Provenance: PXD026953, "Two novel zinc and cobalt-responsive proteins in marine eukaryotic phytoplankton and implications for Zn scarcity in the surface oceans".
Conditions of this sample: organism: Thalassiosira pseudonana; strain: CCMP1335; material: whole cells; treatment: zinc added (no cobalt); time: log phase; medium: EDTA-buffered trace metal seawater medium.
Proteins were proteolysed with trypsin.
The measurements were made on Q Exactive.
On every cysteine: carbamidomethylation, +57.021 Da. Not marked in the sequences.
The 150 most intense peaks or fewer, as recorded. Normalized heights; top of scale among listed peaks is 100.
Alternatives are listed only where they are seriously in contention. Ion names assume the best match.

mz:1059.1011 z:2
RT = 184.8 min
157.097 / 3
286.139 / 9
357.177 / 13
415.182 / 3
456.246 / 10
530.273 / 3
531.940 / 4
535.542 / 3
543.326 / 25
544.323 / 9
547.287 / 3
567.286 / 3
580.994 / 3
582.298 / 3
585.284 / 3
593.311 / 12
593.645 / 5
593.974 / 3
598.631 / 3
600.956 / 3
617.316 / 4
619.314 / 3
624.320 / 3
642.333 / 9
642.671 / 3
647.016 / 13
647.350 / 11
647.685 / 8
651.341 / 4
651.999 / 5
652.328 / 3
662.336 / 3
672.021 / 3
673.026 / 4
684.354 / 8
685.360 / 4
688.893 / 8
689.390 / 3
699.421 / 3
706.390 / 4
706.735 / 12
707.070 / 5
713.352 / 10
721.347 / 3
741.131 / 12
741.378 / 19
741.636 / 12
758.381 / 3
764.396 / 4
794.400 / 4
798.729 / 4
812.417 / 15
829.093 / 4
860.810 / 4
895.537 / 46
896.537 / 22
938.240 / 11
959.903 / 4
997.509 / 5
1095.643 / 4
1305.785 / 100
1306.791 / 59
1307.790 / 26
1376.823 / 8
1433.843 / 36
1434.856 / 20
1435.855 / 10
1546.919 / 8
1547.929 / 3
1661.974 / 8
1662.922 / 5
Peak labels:
543.326  y5
699.421  y7 +GV
895.537  y9 +PV
1095.643  y11 +TV
1305.785  y13 +PI
1376.823  y14 +A
1433.843  y15 +G
1546.919  y16 +L
1661.974  y17 +D
157.097  b2 +GV
286.139  b3 +E
357.177  b4 +A
456.246  b5 +V
684.354  b7 +DL
741.378  b8 +G
812.417  b9 +A
794.400  b9-H2O
415.182  internal EAVD
685.360  b7 M+1
896.537  y9 M+1
1306.791  y13 M+1
1307.790  y13 M+2
1434.856  y15 M+1
1435.855  y15 M+2
1547.929  y16 M+1
Match: GVEAVDLGAPITVPVGVPTLGR
Conf.: 99%
Modified residues: none; Molecular formula: C95H161N25O29; Mass error: -0.7 ppm; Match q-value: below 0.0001; Residues whose order the peaks leave open: G1-V2, P10-I11, T12-V13, P14-V15, G16-V17, P18-R22